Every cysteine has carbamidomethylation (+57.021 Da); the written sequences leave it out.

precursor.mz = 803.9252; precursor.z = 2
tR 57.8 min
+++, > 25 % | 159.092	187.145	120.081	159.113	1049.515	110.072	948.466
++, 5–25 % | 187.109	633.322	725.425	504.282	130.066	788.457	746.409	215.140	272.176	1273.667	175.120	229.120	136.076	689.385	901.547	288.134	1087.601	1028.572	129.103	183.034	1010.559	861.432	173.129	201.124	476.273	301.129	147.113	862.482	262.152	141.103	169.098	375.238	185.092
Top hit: SVFGEDALVNVSIEK
Posterior probability: 99%
Other candidates: -
Chemical formula: C71H115N17O25; Calculated mass: 1605.8250 Da; Mass error: +6.7 ppm; Share of listed intensity explained: 27%
Ions assigned: 120.08 imm F, 159.11 a2, 187.11 b2, 788.46 y7, 1273.67 y12, 689.39 y6, 1087.60 y10, 129.10 y1-H2O, 476.27 y4, 147.11 y1, 169.10 b2-H2O

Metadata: The sample analysed here came from Arabidopsis thaliana. Experimental condition: strain: Col-0; genotype: wild type; treatment: 15N metabolic labelling. The protease used was trypsin. Data were collected with HCD fragmentation on Orbitrap Exploris 240.